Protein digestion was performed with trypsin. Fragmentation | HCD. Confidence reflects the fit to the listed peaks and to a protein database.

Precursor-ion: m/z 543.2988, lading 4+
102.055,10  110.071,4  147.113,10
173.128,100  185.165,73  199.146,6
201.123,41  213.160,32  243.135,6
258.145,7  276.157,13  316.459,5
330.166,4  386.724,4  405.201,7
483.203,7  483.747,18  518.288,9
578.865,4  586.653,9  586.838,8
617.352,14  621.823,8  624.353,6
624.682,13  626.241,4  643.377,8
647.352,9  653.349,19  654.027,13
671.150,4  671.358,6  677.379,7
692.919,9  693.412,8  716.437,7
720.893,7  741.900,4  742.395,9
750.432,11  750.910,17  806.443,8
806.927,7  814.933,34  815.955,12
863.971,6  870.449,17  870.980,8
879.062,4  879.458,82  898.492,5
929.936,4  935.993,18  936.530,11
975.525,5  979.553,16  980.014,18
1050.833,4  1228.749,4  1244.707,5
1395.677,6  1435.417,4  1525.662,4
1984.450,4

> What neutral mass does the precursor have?
By the relation M = (m/z − 1.00728) × 4, M is 2169.166 Da.

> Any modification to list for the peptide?
No, none to report.

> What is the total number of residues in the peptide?
Residues: 18.

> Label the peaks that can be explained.
y1 +K	147.113
y2 +E	276.157
y3 +E	405.201
y4 +L	518.288
y5 +V	617.352
y10^2+	643.377
y13^2+ +EDV	814.933
y14^2+ +E	879.458
y15^2+ +L	935.993
y16^3+ +S	653.349
b2 +VL	213.160
b6	671.358
y2-H2O	258.145
y12-NH3^2+	741.900
y14-H2O^2+	870.449
a2	185.165
internal LS-CO	173.128
internal VV	199.146
internal LS	201.123
internal LE	243.135
internal SLE	330.166
E immonium	102.055
H immonium	110.071

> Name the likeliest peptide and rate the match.
VLSLEEDVLRYHVVLEEK
Confidence: confident